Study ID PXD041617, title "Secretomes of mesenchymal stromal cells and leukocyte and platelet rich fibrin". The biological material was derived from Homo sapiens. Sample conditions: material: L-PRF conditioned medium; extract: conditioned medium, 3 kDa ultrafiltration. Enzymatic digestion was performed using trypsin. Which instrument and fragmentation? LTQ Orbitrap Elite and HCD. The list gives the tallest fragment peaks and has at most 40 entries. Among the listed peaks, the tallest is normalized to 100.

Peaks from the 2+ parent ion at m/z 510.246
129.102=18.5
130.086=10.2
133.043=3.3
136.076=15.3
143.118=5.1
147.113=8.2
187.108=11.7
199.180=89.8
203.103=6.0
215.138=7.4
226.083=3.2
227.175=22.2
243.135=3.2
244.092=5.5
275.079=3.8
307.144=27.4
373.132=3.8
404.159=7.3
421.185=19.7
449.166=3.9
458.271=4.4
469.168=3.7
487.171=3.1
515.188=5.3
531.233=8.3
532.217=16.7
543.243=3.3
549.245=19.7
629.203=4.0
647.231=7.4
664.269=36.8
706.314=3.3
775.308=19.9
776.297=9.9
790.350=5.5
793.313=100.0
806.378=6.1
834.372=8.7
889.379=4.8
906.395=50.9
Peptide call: ILEDQNC(+57.02)K - very strong
Mods: carbamidomethylation on C7
Chemical formula: C41H70N12O16S
Calculated monoisotopic mass: 1018.4753 Da
Bond coverage: 7 of 7
From protein: Myosin-9 (MYH9, P35579)
Organism: Homo sapiens
Observed mass: 1018.477 Da
Specificity: one end was not made by the enzyme
Order not fixed by the main ion series: none
Labelled peaks:
- 129.102: y1-H2O
- 130.086: y1-NH3
- 133.043: Imm-C(cam)
- 147.113: y1
- 199.180: a2
- 215.138: int(LE-CO)
- 227.175: b2
- 243.135: int(LE)
- 244.092: int(DQ)
- 275.079: int(NC(+57.02))
- 307.144: y2
- 373.132: int(EDQ)
- 404.159: y3-NH3
- 421.185: y3
- 531.233: y4-H2O
- 532.217: y4-NH3
- 549.245: y4
- 664.269: y5
- 775.308: y6-H2O
- 793.313: y6
- 889.379: y7-NH3
- 906.395: y7